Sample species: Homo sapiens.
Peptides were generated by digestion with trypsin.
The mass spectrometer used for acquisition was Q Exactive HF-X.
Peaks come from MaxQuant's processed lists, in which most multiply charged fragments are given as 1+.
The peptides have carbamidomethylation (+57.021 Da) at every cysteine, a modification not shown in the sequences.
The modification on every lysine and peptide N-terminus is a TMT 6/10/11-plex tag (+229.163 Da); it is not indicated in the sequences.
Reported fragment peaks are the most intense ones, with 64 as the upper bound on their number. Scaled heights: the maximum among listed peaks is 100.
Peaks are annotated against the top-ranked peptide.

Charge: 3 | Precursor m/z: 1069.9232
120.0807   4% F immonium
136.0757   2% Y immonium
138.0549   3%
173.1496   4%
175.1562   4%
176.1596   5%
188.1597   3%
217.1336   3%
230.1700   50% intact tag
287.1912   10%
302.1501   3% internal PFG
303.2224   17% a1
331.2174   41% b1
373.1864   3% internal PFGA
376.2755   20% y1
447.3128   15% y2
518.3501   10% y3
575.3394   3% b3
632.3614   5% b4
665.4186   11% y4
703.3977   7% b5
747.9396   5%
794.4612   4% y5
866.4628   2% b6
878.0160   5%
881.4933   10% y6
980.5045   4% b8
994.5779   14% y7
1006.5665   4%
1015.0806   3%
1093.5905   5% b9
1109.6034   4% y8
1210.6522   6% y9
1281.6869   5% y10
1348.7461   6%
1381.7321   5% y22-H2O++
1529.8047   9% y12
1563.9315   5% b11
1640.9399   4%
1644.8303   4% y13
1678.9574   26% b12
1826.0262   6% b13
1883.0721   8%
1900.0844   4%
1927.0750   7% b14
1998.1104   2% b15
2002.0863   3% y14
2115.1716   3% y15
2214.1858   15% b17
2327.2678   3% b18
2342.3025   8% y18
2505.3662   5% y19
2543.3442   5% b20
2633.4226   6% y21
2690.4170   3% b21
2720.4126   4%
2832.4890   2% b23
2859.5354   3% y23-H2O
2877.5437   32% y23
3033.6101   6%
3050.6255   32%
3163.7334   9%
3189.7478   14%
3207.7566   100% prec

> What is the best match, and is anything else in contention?
  TPFGAYGGLLKDFTATDLSEFAAK (confident, 99%)

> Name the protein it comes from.
3-ketoacyl-CoA thiolase, mitochondrial (ACAA2, P42765), residues 15 to 38.

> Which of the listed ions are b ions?
b1, b3, b4, b5, b6, b8, b9, b11, b12, b13, b14, b15, b17, b18, b20, b21 and b23.